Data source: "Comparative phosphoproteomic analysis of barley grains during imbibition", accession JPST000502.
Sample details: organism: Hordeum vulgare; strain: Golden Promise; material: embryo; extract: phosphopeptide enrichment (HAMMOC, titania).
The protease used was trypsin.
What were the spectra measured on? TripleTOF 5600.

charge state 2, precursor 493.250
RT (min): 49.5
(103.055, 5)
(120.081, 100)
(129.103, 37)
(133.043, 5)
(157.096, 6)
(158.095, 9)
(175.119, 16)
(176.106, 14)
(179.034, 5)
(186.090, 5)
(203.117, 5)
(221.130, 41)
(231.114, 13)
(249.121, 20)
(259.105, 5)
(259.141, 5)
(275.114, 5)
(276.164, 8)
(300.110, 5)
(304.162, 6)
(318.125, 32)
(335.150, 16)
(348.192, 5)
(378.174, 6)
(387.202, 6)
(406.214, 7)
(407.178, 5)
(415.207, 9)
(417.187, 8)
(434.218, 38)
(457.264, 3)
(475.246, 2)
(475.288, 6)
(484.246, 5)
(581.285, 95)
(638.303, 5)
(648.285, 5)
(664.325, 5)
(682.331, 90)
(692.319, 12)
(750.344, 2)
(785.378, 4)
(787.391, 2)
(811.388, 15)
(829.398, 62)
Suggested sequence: GVFTFVC(+57.02)R [firm, 99%]
Modifications: carbamidomethylation on C7
Theoretical neutral mass: 984.4851 Da
Intensity explained: 84%
Cleavages seen: 6 of 7
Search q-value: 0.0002
Precursor neutral mass: 984.485 Da
Matched peaks: imm(F) = 120.081; a2 = 129.103; imm(C(cam)) = 133.043; b2 = 157.096; y1-NH3 = 158.095; y1 = 175.119; FT-CO internal = 221.130; FT-H2O internal = 231.114; FT internal = 249.121; b3 = 304.162; y2-NH3 = 318.125; y2 = 335.150; VFT internal = 348.192; b4-H2O = 387.202; y6++ = 415.207; y3-NH3 = 417.187; y3 = 434.218; prec-H2O++ = 484.246; y4 = 581.285; y5-H2O = 664.325; y5 = 682.331; b7 = 811.388; y6 = 829.398